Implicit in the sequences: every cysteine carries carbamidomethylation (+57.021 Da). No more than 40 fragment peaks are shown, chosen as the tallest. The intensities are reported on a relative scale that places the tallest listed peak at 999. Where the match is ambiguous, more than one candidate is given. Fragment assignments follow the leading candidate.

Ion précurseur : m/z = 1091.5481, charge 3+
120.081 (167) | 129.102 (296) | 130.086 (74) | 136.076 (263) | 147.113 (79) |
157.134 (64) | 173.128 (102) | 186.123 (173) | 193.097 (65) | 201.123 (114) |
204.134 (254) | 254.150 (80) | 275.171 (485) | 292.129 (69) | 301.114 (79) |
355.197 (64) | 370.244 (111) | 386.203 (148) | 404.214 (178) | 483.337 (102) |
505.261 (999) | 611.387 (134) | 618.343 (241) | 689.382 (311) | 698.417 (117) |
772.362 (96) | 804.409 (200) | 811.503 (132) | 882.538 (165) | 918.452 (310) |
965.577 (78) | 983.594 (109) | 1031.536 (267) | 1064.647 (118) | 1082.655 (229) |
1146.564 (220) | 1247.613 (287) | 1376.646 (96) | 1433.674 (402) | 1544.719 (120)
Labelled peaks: 505.261 is y5, 275.171 is y3, 1433.674 is y14, 689.382 is y7, 918.452 is y9, 129.102 is y1-H2O, 1247.613 is y12, 1031.536 is y10, 136.076 is immonium Y, 204.134 is y2, 618.343 is y6, 1082.655 is b11, 1146.564 is y11, 804.409 is y8, 404.214 is y4, 186.123 is y2-H2O, 120.081 is immonium F, 882.538 is b9, 386.203 is y4-H2O, 611.387 is b6, 811.503 is b8, 1544.719 is y15-NH3, 1064.647 is b11-H2O, 698.417 is b7, 201.123 is internal SL, 370.244 is b4, 983.594 is b10, 173.128 is internal SL-CO, 772.362 is y15-H2O²⁺, 1376.646 is y13, 147.113 is y1, 301.114 is internal NDA, 965.577 is b10-H2O, 130.086 is y1-NH3, 292.129 is internal YQ
Interpretation: IGKALQSLATVFSSSGYQGETDLNDAITEAGK selected as M+1 [0.90]
Mods: none; Species: Homo sapiens

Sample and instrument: The sample material stems from Homo sapiens. Digest: trypsin. Peptide fragmentation: HCD.